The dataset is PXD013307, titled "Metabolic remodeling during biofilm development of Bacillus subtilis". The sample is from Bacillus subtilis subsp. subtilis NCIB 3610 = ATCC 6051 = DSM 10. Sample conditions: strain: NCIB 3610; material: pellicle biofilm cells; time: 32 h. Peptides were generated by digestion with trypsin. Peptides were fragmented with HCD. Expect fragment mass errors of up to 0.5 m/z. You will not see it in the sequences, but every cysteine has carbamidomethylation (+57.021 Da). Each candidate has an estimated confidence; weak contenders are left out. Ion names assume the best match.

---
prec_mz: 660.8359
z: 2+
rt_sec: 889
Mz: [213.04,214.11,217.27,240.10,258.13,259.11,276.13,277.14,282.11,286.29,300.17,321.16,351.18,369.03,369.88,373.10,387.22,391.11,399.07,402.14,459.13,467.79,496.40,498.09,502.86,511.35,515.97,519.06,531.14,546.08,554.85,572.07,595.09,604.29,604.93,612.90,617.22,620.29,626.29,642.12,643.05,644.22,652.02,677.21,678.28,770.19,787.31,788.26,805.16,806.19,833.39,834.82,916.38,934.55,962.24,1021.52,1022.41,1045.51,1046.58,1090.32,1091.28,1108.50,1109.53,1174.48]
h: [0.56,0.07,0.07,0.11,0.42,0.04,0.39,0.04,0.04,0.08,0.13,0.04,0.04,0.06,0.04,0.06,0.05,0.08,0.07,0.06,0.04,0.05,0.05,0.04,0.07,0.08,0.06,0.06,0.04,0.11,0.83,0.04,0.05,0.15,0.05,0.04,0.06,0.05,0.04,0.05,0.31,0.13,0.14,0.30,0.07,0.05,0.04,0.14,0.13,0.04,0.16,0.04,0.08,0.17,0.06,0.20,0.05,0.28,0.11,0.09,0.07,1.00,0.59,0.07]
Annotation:
y2	276.13
y3	391.11
y4	519.06
y5	620.29
y6	677.21
y7	805.16
y8	934.55
y8++	467.79
y9	1021.52
y9++	511.35
y10	1108.50
y10++	554.85
y11++	604.29
b2	213.04
b3	300.17
b4	387.22
b10	1045.51
b11	1174.48
y2-H2O	258.13
y3-H2O	373.10
y7-H2O	787.31
y7-NH3	788.26
y8-H2O	916.38
b3-H2O	282.11
b5-H2O	498.09
b6-H2O	626.29
precursor-H2O++	652.02
y6 13C	678.28
y7 13C	806.19
y9 13C	1022.41
b10 13C	1046.58
y10 13C	1109.53
Best hit: LVSSEQGTKDEK
P(correct): 99%
Competing matches: none in contention
Modifications: none
Formula: C54H93N15O23
Calculated mass: 1319.6569 Da
Precursor error: +0.3 ppm
Explained intensity: 74%
Bonds covered: 11 of 11
Organism: Bacillus subtilis
Measured neutral mass: 1319.657 Da
Order not fixed by the main ion series: none